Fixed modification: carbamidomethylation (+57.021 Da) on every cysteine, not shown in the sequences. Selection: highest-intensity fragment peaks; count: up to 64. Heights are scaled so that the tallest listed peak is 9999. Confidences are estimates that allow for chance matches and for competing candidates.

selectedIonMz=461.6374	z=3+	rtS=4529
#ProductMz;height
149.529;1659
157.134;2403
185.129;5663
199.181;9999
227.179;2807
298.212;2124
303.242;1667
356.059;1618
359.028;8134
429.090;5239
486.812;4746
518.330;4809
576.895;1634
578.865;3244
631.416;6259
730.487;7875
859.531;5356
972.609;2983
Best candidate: LIALLEVLSQK(+28.03)K [fair]; or LIALLEVLSQKK(+28.03) [speculative]
The fragments leave the site open.
From protein: Filamin-A (FLNA, P21333)
Residues: 77-88
Species: Homo sapiens
Neutral mass: 1381.890 Da
What each peak is under the best match:
* 199.18 = a2
* 730.49 = y6
* 631.42 = y5
* 185.13 = internal IA
* 859.53 = y7
* 518.33 = y4
* 486.81 = y8(2+)
* 578.87 = y10(2+)
* 972.61 = y8
* 227.18 = b2
* 157.13 = internal IA-CO
* 298.21 = b3
* 303.24 = y2

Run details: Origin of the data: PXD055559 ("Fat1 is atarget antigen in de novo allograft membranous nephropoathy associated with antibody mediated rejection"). Organism: Homo sapiens. Sample conditions: material: kidney allograft glomeruli (laser-microdissected, FFPE). The protease here was trypsin. Note that the instrument was Q Exactive.